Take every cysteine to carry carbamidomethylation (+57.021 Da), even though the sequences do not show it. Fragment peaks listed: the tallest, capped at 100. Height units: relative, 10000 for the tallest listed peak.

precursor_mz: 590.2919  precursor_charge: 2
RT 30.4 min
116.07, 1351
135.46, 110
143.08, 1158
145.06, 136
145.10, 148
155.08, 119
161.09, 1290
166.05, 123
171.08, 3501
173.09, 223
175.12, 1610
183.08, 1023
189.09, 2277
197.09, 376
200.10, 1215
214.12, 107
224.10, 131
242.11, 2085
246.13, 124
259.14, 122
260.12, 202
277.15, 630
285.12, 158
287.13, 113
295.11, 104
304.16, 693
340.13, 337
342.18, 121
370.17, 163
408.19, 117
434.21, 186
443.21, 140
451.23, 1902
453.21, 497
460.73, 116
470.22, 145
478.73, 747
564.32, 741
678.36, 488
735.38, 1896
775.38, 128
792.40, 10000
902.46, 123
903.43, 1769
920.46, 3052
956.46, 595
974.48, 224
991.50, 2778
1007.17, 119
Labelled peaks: 145.10 is TA-CO internal, 155.08 is TA-H2O internal, 161.09 is a2, 171.08 is b2-H2O, 173.09 is TA internal, 175.12 is y1, 189.09 is b2, 200.10 is AQ internal, 242.11 is b3-H2O, 260.12 is b3, 287.13 is y2-NH3, 304.16 is y2, 342.18 is GGNI internal, 370.17 is b4-H2O, 434.21 is y3-NH3, 451.23 is y3, 460.73 is y8++, 564.32 is y4, 678.36 is y5, 735.38 is y6, 792.40 is y7, 903.43 is y8-NH3, 920.46 is y8, 991.50 is y9
Peptide: STAQGGNIFER, 0.99
Chemical formula: C49H78N16O18
Theoretical neutral mass: 1178.5680 Da
Precursor error: +1.1 ppm
Cleavages seen: 9 of 10
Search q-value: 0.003
Residues whose order the peaks leave open: S1-T2

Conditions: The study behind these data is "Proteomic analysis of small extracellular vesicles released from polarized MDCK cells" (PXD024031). The origin of the sample is Canis lupus familiaris. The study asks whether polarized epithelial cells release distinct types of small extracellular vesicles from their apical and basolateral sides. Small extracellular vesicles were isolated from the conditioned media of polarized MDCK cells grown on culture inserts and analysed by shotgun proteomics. Conditions of this sample: strain: MDCK; material: small extracellular vesicles (100,000 g pellet) from conditioned medium; medium: culture medium without fetal bovine serum. Digested with trypsin. Mass spectrometer: Q Exactive.